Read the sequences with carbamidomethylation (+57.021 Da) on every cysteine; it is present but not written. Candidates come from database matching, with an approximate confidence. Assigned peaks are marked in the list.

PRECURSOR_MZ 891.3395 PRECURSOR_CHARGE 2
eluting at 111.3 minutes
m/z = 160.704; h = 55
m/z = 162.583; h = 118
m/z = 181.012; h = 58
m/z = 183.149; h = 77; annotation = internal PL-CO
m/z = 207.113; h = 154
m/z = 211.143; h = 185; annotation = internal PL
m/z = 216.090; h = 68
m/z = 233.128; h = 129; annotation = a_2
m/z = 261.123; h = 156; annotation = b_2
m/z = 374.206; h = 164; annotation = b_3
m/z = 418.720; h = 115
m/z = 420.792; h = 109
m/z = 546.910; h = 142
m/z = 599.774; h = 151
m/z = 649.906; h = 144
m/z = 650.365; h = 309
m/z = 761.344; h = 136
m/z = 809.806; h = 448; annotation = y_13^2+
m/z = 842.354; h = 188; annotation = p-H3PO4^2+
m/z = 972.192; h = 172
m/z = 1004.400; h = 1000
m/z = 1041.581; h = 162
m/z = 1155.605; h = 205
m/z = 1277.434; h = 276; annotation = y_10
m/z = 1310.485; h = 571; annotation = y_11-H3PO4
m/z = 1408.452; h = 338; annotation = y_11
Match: YPLMFEDEENGRDS(+79.97) 0.85 or anything else 0.15
Chemical formula: C72H105N18O31PS
Monoisotopic mass: 1780.6651 Da
Precursor mass error: -0.4 ppm
Matched intensity: 45%
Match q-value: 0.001
Measured neutral mass: 1780.664 Da
Specificity: one end was not made by the enzyme

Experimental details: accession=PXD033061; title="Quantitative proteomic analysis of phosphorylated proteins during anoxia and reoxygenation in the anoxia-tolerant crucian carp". Organism(s): Carassius carassius. Sample details: material: brain; extract: phosphopeptides (TiO2 enrichment). The proteins underwent trypsin digestion. Acquisition instrument: Q Exactive.